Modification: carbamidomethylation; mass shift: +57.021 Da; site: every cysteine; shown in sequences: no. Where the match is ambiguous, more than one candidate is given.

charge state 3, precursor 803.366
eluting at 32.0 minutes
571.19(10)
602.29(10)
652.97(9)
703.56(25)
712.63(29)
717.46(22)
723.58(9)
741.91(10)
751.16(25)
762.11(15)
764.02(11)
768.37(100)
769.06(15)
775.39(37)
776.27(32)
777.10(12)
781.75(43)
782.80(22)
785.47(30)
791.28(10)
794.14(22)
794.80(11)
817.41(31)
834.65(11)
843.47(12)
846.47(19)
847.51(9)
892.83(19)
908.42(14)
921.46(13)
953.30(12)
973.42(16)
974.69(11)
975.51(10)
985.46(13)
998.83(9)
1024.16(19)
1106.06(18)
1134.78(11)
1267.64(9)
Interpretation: GEFEMEYVRYEEAPAMISEK (confidence 99%)
PTMs: none | Elemental formula: C106H158N24O36S2 | Calculated mass: 2407.0712 Da | Explained intensity: 37% | Bond coverage: 10 of 19 | Protein: Elongation factor G (fusA, A0AAC9QUZ2) | Protein positions: 663-682
Identified fragments: b12^2 (781.75), y7 (775.39), b13^2 (817.41), y12^2 (712.63), b11^2 (717.46), y8 (846.47), y16^2 (973.42), y13^2 (762.11), y15^2 (908.42), b8 (985.46), y14^2 (843.47), b9^2 (571.19), y8 13C (847.51), y11 (1267.64), b10^2 (652.97)

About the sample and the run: Source species: Eubacterium limosum. Experimental condition: strain: ATCC 8486; genome: CP019962.1; material: cells; treatment: gamma-butyrobetaine as growth substrate; dose: 50 mM; medium: defined anaerobic low salt medium. The digestion used trypsin. The instrument was Orbitrap Fusion. Low-resolution MS/MS; allow 0.5 m/z on fragment masses.